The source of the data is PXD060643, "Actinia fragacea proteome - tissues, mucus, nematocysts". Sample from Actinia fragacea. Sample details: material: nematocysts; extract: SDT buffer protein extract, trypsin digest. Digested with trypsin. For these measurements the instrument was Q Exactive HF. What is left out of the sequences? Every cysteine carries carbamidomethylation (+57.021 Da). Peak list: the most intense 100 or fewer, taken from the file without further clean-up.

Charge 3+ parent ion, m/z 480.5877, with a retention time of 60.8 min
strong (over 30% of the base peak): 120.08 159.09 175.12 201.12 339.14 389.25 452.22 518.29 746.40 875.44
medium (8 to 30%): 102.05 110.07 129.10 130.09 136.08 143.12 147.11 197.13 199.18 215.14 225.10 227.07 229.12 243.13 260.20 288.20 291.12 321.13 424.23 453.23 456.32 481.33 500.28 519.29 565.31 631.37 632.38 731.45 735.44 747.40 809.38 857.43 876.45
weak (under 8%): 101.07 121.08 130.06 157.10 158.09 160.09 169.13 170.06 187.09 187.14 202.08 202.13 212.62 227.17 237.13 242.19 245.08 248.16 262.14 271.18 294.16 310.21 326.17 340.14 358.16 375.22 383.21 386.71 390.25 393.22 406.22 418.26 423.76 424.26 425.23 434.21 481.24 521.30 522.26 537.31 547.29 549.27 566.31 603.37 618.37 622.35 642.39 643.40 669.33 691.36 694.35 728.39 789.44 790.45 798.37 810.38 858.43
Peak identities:
mz,ion
175.12,y1 +R
288.20,y2 +L
389.25,y3 +T
518.29,y4 +E
631.37,y5 +L
746.40,y6 +D
875.44,y7 +E
225.10,b2 +HS
339.14,b3 +N
452.22,b4 +I
565.31,b5 +L
694.35,b6 +E
809.38,b7 +D
158.09,y1-NH3
271.18,y2-NH3
500.28,y4-H2O
728.39,y6-H2O
857.43,y7-H2O
321.13,b3-H2O
434.21,b4-H2O
547.29,b5-H2O
424.23,a4
537.31,a5
187.14,int. TL-CO
197.13,int. TL-H2O
199.18,int. IL-CO
201.12,int. DL-CO
202.08,int. SN
215.14,int. TL
227.07,int. ED-H2O
227.17,int. IL
229.12,int. DL
243.13,int. LE
245.08,int. ED
358.16,int. LED
102.05,E immonium
110.07,H immonium
202.13,int. DL-CO isotope
340.14,b3 isotope
390.25,y3 isotope
425.23,a4 isotope
453.23,b4 isotope
519.29,y4 isotope
566.31,b5 isotope
632.38,y5 isotope
747.40,y6 isotope
810.38,b7 isotope
858.43,y7-H2O isotope
876.45,y7 isotope
Call: HSNILEDLETLR
Estimated probability: 99%
Other candidates: none close
Modified residues: none | Precursor error: -0.2 ppm | Bond coverage: 10 of 11 | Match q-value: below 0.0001 | Protein match: Coatomer subunit delta (LOC116287257, A0A6P8H2C2) | Protein positions: 76-87 | Order taken from the database: H1-S2